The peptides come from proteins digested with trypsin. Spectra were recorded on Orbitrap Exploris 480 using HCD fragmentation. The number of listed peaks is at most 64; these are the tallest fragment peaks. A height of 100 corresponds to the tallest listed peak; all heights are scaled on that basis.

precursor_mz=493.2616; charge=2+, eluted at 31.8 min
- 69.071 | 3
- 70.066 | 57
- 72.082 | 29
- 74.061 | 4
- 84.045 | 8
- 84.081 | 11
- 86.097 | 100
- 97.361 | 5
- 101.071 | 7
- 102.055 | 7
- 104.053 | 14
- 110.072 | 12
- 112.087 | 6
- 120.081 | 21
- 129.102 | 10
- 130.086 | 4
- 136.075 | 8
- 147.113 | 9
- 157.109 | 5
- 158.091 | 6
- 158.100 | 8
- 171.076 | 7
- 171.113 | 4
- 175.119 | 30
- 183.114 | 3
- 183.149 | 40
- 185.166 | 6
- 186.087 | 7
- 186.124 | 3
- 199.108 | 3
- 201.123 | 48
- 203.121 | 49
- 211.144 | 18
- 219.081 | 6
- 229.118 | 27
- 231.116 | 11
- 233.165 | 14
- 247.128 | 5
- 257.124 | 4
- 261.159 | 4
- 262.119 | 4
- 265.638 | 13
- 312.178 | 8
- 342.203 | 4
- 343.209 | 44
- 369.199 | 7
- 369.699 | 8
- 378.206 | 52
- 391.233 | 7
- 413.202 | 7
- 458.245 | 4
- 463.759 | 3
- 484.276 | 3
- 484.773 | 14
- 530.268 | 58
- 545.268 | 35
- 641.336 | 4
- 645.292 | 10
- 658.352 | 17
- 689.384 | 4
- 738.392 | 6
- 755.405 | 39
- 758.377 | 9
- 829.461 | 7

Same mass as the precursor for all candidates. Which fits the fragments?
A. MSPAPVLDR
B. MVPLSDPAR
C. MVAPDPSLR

Choice B (MVPLSDPAR).

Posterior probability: 99%
Ion assignments: 175.119 (y1), 343.209 (y3), 545.268 (y5), 658.352 (y6), 755.405 (y7), 378.206 (y7(2+)), 231.116 (b2), 157.109 (y1-H2O), 158.091 (y1-NH3), 369.199 (y7-H2O(2+)), 203.121 (a2), 183.114 (LS-H2O internal), 183.149 (PL-CO internal), 201.123 (LS internal), 211.144 (PL internal), 413.202 (PLSD internal), 70.066 (P immonium), 72.082 (V immonium), 86.097 (L/I immonium), 104.053 (M immonium), 112.087 (R-NH3 immonium)